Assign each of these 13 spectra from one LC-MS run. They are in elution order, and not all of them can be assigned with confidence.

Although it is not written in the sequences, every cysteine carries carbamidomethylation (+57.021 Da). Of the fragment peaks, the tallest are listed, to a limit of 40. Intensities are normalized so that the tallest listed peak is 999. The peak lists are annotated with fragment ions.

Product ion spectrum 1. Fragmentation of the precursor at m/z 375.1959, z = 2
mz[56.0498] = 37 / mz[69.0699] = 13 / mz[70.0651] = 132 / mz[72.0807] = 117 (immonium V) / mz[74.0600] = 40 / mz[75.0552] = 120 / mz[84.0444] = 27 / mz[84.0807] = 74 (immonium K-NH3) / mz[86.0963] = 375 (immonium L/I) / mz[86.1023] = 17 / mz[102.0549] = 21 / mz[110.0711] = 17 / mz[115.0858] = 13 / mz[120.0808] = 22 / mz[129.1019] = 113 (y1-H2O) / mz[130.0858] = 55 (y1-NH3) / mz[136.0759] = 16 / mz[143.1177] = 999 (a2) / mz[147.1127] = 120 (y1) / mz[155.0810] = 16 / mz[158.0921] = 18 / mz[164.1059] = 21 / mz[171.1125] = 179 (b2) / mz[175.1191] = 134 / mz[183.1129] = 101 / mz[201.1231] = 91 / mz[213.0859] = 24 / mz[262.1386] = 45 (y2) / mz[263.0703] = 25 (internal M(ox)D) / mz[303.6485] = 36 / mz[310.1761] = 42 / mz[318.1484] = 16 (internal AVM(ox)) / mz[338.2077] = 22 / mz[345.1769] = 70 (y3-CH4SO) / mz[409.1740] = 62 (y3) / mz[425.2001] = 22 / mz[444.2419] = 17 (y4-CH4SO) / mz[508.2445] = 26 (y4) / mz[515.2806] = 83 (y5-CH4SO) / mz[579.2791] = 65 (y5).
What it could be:
- GLAVM(ox)DK - 65%
- GIAVM(ox)DK - 30%

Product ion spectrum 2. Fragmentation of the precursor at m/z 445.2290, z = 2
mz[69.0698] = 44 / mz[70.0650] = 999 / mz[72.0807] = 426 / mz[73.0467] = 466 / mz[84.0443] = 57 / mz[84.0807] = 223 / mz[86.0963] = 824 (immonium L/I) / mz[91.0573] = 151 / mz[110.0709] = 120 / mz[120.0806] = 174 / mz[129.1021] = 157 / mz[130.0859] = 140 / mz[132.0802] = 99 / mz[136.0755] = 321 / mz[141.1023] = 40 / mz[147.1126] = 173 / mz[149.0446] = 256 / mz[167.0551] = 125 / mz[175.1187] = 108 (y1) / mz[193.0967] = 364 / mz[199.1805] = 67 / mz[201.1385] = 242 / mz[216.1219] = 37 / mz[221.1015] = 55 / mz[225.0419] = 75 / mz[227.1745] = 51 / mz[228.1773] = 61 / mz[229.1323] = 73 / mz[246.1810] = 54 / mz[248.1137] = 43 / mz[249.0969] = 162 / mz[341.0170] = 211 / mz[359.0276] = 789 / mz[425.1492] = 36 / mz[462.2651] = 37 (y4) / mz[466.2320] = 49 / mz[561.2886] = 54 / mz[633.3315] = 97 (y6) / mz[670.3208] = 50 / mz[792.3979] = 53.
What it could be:
- GAAGGNLSSR - 90%
Share of listed intensity explained: 14%
Source protein: Paired amphipathic helix protein Sin3b (SIN3B, O75182)

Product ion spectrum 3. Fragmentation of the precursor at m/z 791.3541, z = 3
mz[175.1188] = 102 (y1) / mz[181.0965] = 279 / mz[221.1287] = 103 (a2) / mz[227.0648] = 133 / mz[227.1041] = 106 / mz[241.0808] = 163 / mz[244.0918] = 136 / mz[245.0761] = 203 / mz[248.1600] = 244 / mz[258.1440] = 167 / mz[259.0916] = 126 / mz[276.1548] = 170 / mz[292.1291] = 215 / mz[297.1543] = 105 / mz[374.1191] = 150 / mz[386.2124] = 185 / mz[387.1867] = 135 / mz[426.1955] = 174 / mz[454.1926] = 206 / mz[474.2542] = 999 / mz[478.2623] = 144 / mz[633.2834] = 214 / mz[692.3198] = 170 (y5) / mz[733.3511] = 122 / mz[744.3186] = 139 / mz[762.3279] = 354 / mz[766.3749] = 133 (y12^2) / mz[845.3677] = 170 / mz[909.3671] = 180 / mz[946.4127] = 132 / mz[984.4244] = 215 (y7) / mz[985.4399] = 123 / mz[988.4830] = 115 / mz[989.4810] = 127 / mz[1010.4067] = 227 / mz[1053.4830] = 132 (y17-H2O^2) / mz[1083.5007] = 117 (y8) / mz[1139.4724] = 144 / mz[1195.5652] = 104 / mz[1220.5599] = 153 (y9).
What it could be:
- FTM(ox)DCVAPTIHVYEHHENR - 90%
Share of listed intensity explained: 15%
Source protein: ER membrane protein complex subunit 8 (EMC8, O43402)

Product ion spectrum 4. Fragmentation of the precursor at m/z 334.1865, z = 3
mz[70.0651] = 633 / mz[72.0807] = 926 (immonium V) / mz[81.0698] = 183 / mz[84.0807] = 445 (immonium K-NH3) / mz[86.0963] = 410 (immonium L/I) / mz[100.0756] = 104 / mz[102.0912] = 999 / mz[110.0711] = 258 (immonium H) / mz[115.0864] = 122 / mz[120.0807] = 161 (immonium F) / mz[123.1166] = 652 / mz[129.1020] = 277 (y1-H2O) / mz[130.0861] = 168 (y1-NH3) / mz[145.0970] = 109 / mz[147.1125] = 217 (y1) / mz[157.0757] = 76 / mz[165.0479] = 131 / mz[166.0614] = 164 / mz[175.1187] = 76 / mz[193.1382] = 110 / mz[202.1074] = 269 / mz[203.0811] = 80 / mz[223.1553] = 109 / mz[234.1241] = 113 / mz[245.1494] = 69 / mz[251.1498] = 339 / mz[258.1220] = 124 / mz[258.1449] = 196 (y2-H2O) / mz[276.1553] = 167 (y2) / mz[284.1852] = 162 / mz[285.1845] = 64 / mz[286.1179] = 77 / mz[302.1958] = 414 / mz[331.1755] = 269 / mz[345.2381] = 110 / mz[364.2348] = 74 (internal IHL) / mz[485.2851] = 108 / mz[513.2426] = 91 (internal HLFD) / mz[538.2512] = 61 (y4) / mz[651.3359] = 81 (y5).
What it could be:
- VIHLFDEK - 99%
Share of listed intensity explained: 38%
Source protein: Translation initiation factor IF-3, mitochondrial (MTIF3, Q9H2K0)

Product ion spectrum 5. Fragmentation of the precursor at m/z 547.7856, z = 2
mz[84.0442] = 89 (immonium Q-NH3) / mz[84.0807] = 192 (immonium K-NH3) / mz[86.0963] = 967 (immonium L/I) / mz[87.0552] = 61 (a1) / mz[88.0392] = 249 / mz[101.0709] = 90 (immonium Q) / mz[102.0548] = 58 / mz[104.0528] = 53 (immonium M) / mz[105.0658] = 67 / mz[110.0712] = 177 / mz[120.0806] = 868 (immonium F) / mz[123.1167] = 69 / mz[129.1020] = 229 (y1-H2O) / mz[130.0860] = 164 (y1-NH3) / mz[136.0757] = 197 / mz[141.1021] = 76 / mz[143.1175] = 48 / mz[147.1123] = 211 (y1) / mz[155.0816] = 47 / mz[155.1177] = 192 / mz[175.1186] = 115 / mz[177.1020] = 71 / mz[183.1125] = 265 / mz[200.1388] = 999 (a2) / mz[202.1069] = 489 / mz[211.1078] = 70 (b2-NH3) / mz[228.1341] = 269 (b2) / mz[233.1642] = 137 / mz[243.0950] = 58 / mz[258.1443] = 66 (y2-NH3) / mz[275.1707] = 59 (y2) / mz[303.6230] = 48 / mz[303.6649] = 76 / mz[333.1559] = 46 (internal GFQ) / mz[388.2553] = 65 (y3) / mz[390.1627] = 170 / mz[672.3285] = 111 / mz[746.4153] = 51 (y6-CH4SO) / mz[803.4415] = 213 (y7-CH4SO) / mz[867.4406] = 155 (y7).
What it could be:
- NLGFQM(ox)LQK - 99%
Share of listed intensity explained: 64%
Source protein: SURP and G-patch domain-containing protein 2 (SUGP2, Q8IX01)

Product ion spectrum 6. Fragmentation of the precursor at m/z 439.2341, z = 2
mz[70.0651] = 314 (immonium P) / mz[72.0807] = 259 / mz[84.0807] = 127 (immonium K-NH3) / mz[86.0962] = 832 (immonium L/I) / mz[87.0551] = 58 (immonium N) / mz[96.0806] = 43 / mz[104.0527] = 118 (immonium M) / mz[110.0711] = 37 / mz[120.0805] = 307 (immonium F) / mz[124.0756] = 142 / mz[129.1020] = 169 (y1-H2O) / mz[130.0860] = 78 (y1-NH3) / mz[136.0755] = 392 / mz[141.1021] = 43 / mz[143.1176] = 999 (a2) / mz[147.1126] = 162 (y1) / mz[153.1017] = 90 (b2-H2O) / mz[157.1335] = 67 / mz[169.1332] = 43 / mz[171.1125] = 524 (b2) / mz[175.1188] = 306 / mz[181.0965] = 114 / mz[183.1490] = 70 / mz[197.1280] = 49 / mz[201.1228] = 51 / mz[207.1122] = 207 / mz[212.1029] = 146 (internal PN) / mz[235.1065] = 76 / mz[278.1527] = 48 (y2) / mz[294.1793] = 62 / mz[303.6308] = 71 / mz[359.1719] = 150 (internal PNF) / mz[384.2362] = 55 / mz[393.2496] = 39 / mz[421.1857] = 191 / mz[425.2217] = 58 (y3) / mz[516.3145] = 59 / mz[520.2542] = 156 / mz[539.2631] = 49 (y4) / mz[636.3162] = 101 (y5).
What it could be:
- GLAPNFMK - 50%
- GIAPNFMK - 50%

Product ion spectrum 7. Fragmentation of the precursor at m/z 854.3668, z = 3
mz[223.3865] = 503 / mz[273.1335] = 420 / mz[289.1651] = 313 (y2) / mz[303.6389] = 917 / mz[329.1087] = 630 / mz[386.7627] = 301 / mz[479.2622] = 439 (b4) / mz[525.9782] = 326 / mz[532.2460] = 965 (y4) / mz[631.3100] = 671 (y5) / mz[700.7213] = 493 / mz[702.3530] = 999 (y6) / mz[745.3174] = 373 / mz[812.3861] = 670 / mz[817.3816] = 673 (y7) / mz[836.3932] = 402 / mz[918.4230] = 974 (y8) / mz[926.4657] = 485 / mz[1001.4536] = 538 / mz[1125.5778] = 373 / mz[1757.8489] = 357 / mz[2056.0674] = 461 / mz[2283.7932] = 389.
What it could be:
- ELVHYYEQTSDMM(ox)TDAVNENR - 50%
- ELVHYYEQTSDM(ox)MTDAVNENR - 40%
Source protein: Pericentriolar material 1 protein (PCM1, Q15154)

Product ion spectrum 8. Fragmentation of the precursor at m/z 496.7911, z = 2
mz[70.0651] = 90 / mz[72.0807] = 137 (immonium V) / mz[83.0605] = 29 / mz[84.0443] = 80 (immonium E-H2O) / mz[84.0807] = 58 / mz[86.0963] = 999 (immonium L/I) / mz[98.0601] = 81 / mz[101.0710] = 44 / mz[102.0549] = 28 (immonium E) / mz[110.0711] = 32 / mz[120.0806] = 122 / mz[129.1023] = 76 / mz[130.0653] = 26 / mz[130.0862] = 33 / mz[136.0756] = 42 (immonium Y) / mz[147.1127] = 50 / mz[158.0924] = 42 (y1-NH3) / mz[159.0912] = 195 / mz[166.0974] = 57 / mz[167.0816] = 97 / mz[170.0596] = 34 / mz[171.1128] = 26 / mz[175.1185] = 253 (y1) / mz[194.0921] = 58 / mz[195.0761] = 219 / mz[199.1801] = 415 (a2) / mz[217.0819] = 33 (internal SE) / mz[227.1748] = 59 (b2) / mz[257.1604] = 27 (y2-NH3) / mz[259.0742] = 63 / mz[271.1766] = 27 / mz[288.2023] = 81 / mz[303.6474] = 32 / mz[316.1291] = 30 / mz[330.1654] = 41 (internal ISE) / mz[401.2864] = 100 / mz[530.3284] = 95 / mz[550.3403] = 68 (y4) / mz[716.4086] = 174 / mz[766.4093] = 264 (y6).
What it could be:
- LISELYVR - 90%
Share of listed intensity explained: 56%
Source protein: Cytochrome c oxidase assembly protein COX18, mitochondrial (COX18, Q8N8Q8)

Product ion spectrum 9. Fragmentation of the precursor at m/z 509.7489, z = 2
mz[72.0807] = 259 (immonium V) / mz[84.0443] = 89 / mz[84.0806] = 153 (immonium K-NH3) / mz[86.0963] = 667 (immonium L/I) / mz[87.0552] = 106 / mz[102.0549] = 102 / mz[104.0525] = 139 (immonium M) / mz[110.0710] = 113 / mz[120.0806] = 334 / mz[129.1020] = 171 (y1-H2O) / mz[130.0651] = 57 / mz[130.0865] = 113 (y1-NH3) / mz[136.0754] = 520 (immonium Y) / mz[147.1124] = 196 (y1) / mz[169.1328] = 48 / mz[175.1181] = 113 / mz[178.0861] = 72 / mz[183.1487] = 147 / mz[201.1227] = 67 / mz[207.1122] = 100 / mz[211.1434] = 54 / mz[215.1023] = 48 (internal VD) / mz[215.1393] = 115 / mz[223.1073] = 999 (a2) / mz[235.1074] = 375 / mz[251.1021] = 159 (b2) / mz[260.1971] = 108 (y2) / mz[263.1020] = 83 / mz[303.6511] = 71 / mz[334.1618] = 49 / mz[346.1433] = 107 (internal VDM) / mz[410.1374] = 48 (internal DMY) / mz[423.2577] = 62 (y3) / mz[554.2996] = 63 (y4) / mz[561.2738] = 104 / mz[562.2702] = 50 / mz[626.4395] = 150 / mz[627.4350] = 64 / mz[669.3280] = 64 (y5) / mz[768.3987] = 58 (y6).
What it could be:
- SYVDMYLK - 99%
Share of listed intensity explained: 62%
Source protein: DNA topoisomerase 2-alpha (TOP2A, P11388)

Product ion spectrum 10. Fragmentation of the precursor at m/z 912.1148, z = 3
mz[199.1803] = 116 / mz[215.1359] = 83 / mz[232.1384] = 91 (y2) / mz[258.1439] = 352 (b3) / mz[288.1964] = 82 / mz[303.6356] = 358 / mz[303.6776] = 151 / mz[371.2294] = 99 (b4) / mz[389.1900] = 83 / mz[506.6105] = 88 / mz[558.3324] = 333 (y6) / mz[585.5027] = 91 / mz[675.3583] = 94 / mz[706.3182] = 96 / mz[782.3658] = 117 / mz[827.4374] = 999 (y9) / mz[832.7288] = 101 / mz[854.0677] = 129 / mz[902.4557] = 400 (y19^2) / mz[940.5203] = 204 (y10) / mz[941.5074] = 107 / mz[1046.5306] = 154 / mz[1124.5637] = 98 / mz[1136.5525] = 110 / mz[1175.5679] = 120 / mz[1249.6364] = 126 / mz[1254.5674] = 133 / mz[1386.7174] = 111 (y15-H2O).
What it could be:
- SGLLGQM(ox)NNPSTNGVNGHLPGDALAAGR - 90%
Share of listed intensity explained: 52%
Source protein: Mediator of RNA polymerase II transcription subunit 4 (MED4, Q9NPJ6)

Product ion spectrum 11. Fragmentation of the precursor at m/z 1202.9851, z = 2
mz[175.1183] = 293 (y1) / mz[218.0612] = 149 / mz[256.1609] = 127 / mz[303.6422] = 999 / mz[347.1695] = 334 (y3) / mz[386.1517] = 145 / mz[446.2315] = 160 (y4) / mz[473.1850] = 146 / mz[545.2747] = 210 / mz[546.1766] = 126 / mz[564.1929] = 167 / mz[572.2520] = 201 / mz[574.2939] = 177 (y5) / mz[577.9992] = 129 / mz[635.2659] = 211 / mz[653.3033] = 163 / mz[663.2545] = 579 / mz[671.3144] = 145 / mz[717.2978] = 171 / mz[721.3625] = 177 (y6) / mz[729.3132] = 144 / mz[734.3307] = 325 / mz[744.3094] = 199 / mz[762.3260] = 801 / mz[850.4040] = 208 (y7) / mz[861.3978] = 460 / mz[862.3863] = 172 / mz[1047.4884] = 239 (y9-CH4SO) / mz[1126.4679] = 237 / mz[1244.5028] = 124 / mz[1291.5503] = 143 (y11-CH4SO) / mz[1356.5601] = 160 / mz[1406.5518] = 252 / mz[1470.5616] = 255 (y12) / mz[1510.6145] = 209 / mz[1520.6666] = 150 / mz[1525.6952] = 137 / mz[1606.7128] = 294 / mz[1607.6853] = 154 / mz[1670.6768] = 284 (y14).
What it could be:
- TGMDCGLSLDEDNM(ox)EFQVGDR - 90%
Share of listed intensity explained: 23%
Source protein: Translation initiation factor IF-2, mitochondrial (MTIF2, P46199)

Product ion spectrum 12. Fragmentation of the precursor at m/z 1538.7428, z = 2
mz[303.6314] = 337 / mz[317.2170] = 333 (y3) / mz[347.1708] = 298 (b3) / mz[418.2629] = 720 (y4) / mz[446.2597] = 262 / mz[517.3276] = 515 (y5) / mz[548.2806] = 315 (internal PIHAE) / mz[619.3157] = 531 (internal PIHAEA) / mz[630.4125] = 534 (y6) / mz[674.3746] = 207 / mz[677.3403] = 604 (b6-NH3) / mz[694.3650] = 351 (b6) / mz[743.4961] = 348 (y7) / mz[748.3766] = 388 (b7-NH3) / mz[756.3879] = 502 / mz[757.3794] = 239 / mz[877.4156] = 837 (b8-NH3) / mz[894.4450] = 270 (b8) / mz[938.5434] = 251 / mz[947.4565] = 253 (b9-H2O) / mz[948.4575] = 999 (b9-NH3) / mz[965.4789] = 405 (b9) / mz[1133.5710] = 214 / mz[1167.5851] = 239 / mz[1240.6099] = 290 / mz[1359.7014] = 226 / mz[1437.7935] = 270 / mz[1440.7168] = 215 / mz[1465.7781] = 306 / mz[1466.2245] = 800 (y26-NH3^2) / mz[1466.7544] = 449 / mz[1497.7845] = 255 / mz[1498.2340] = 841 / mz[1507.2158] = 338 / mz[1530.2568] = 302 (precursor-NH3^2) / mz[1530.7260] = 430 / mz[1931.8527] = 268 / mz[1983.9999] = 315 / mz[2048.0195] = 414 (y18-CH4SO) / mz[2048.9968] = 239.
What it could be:
- QFAPIHAEAPEFM(ox)EM(ox)SVEQEILVTGIK - 90%
Share of listed intensity explained: 58%
Source protein: ATP synthase F(1) complex subunit beta, mitochondrial (ATP5F1B, P06576)

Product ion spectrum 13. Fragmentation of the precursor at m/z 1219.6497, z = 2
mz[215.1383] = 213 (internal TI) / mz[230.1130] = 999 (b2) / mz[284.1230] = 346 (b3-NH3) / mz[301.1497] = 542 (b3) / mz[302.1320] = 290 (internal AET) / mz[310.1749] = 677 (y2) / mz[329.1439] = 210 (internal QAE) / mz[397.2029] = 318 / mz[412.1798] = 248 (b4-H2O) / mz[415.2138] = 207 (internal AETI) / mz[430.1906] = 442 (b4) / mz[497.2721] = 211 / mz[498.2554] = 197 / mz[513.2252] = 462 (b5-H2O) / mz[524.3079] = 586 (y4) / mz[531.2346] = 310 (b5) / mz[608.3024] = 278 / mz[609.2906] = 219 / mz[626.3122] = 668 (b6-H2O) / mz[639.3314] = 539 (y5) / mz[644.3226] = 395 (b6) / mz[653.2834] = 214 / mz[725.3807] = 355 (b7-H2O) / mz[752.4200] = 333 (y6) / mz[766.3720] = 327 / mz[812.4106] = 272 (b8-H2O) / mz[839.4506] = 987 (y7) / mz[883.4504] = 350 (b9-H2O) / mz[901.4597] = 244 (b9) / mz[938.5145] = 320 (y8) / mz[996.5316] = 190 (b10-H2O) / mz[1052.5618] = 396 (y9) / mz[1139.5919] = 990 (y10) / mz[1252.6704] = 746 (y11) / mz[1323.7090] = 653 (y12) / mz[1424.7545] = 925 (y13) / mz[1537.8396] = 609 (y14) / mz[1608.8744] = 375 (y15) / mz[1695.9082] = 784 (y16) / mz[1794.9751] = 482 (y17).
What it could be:
- TQAETIVSALTALSNVSLDTIYK - 99%
Share of listed intensity explained: 90%
Source protein: Coiled-coil domain-containing protein 90B, mitochondrial (CCDC90B, Q9GZT6)

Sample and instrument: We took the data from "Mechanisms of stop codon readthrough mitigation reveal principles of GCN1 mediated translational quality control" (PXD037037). Organisms in this study: Caenorhabditis elegans and Homo sapiens. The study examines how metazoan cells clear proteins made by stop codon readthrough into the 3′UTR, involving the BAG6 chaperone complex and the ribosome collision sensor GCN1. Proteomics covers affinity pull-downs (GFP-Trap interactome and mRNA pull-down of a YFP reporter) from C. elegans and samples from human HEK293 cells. Peptides were produced with trypsin as the protease. These are HCD spectra acquired on Q Exactive HF.